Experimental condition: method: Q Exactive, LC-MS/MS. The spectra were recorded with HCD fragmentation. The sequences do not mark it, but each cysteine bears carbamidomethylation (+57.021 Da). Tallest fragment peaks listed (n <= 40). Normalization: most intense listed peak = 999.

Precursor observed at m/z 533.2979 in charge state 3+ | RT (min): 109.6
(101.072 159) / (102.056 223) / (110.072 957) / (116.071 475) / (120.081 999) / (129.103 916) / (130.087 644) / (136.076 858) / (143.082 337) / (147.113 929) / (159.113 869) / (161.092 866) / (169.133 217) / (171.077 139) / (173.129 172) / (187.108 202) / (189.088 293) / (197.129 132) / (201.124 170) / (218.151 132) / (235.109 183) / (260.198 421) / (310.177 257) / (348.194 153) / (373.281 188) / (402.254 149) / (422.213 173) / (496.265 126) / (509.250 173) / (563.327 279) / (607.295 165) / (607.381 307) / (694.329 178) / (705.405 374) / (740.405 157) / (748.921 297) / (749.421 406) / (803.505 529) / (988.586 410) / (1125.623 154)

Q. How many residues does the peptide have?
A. It contains 15 residues.

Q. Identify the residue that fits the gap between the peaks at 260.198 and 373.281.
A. Observed 113.083, residue mass 113.084, matched to leucine or isoleucine (L/I).

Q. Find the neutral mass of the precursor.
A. 1596.872 Da, where the mass equals 3 times (m/z − 1.00728).

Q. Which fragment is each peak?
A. 147.113 is y1 +K, 260.198 is y2 +L, 373.281 is y3 +L, 607.381 is y5 +SF, 803.505 is y7 +PV, 402.254 is y7++, 988.586 is y9 +GQ, 563.327 is y10++ +H, 705.405 is y13++ +GNL, 748.921 is y14++ +S, 189.088 is b2 +TS, 129.103 is y1-H2O, 130.087 is y1-NH3, 740.405 is y14-NH3++, 171.077 is b2-H2O, 161.092 is a2, 159.113 is internal-VS-CO, 169.133 is internal-PV-CO, 187.108 is internal-VS, 197.129 is internal-PV, 235.109 is internal-SF, 348.194 is internal-SFL, 422.213 is internal-GNLH, 101.072 is imm(Q), 110.072 is imm(H), 120.081 is imm(F), 749.421 is y14++ 13C

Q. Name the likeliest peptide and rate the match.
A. TSGNLHGQPVSFLLK, 99%

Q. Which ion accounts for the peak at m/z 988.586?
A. What appears at m/z 988.586 is y9, namely the last 9 residues (GQPVSFLLK), charge 1+.

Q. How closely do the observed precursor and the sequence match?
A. Theory gives m/z 533.2947; the error is then +5.9 ppm.

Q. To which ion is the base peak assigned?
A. m/z 120.081 represents imm(F), namely the immonium ion of phenylalanine.

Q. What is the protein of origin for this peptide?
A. Arginase-1 (ARG1, P05089), residues 136 to 150.